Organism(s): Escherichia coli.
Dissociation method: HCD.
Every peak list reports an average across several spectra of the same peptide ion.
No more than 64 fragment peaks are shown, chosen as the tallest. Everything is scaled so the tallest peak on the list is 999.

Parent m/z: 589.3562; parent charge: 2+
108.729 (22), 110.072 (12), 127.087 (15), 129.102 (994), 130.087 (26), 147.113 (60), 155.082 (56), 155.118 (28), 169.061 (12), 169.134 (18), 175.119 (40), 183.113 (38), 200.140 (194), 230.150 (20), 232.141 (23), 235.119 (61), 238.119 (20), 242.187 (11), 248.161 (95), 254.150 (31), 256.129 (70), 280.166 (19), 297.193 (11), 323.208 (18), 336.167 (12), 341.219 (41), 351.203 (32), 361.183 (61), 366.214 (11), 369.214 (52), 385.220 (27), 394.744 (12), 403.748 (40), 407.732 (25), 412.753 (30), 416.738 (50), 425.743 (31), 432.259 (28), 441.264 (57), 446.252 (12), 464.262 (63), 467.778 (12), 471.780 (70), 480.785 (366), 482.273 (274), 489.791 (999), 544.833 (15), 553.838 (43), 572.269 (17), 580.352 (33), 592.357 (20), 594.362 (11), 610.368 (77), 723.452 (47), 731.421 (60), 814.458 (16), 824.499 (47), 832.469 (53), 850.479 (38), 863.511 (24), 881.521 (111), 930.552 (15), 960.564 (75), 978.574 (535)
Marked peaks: 147.113 = y1; 248.161 = y2; 385.220 = y3; 482.273 = y4; 610.368 = y5; 723.452 = y6; 824.499 = y7; 412.753 = y7^2; 881.521 = y8; 441.264 = y8^2; 978.574 = y9; 489.791 = y9^2; 553.838 = y10^2; 200.140 = b2; 297.193 = b3; 930.552 = b9; 129.102 = y1-H2O; 130.087 = y1-NH3; 230.150 = y2-H2O; 464.262 = y4-H2O; 592.357 = y5-H2O; 403.748 = y7-H2O^2; 863.511 = y8-H2O; 432.259 = y8-H2O^2; 960.564 = y9-H2O; 480.785 = y9-H2O^2; 544.833 = y10-H2O^2; 183.113 = b2-NH3; 280.166 = b3-NH3; 580.352 = prec-H2O^2; 127.087 = PG-CO internal; 155.082 = PG internal; 235.119 = PH internal; 238.119 = PGT-H2O internal; 242.187 = IK internal; 256.129 = PGT internal; 336.167 = PHT internal; 369.214 = PGTI internal; 594.362 = PGTIKP internal; 110.072 = imm. H
Peptide: AKPGTIKPHTK
Conf.: confident, 99%
Alternatives: none close
Cleavages seen: 10 of 10; Residues whose order the peaks leave open: none